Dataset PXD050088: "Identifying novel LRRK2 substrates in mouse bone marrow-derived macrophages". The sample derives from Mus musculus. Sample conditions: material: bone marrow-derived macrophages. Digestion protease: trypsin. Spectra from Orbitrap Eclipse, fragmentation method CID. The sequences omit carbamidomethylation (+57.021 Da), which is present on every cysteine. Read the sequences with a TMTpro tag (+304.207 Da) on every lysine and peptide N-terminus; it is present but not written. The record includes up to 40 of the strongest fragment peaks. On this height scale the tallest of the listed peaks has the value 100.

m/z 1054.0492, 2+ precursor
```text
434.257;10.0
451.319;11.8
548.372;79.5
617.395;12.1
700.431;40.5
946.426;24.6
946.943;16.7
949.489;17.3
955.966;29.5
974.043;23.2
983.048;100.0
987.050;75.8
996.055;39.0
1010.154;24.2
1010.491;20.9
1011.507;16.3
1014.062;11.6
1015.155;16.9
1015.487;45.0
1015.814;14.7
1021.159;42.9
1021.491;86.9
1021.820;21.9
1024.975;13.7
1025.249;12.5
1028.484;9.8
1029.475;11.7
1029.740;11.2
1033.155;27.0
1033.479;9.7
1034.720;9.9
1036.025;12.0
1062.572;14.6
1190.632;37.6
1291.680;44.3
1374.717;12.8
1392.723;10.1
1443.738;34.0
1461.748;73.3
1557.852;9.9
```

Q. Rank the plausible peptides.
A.
#1 EGTTQQLQTTS[+79.9663]PK (confidence 99%)

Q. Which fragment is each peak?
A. b1+ at 434.26 | y1+ at 451.32 | y2+ at 548.37 | y3-H3PO4+ at 617.40 | b6+ at 949.49 | b7+ at 1062.57 | b8+ at 1190.63 | b9+ at 1291.68 | b10-H2O+ at 1374.72 | b10+ at 1392.72 | b11-H3PO4+ at 1461.75

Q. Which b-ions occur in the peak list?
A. b1, b6, b7, b8, b9 and b10.

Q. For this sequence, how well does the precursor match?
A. m/z calculated: 1054.0500. Resulting error: -0.8 ppm.

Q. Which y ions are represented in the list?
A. y1 and y2.

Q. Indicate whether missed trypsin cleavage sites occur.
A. Missed sites: 0.